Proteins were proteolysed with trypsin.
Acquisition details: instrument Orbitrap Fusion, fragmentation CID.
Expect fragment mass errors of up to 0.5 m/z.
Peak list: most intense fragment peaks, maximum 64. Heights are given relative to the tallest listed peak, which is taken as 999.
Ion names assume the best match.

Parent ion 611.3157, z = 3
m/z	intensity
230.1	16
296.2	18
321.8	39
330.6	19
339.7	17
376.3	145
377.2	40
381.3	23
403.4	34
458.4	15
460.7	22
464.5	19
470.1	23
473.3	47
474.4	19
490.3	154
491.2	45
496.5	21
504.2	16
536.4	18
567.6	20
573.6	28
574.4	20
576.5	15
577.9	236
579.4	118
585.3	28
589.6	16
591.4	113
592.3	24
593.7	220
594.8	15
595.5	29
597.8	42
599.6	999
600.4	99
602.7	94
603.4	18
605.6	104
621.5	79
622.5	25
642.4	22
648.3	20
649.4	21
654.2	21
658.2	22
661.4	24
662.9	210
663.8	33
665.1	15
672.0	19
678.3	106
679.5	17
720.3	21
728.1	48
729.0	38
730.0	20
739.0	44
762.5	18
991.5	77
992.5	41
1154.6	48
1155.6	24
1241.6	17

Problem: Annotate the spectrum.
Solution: 376.3 [y1+ +K[TMT6plex]] | 490.3 [y2+ +N] | 591.4 [y3+ +T] | 678.3 [y4+ +S] | 991.5 [b7+] | 496.5 [b7++] | 1154.6 [b8+ +Y] | 577.9 [b8++] | 1241.6 [b9+ +S] | 473.3 [y2-NH3+] | 661.4 [y4-NH3+] | 662.9 [b10-H2O++] | 605.6 [parent-H2O+++] | 377.2 [y1+ M+1] | 474.4 [y2-NH3+ M+1] | 491.2 [y2+ M+1] | 592.3 [y3+ M+1] | 679.5 [y4+ M+1] | 992.5 [b7+ M+1] | 1155.6 [b8+ M+1]

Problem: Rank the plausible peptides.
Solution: [TMT6plex]-STTELDDYSTNK[TMT6plex] - 0.99

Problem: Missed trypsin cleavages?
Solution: Missed sites: 0.

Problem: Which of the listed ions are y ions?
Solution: y1, y2, y3 and y4.

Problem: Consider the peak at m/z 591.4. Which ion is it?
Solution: What appears at m/z 591.4 is y3+, namely the last 3 residues (TNK), charge 1+.

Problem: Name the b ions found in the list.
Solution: b7, b8 and b9.